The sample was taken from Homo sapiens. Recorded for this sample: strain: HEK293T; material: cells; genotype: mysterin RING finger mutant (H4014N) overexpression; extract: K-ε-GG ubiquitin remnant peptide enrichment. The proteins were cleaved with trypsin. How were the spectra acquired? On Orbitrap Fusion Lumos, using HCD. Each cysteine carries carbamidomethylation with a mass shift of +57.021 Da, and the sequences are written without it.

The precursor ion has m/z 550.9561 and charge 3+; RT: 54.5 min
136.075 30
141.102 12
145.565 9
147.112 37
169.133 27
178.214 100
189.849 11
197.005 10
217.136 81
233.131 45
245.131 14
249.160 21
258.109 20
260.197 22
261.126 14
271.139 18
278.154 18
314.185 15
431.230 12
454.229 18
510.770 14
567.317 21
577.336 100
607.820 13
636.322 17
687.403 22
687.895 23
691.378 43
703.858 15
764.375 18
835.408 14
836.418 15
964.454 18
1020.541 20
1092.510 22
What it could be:
  M[Oxidation]LGEALSK[GG]NPGYIK: 99%
Chemical formula: C72H119N19O23S | Precursor mass error: +1.1 ppm | Share of listed intensity explained: 44% | Backbone bonds with an ion: 7 of 13 | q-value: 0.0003 | Source protein: Prohibitin-2 (PHB2, Q99623) | Location: 237-250
Fragment ions: 136.075 (immonium Y); 147.112 (y1); 233.131 (a2); 258.109 (GEA internal); 260.197 (y2); 261.126 (b2); 431.230 (PGYI internal); 454.229 (b5-CH4SO); 510.770 (y8^2); 567.317 (y9^2); 577.336 (y5); 691.378 (y6); 1020.541 (y8)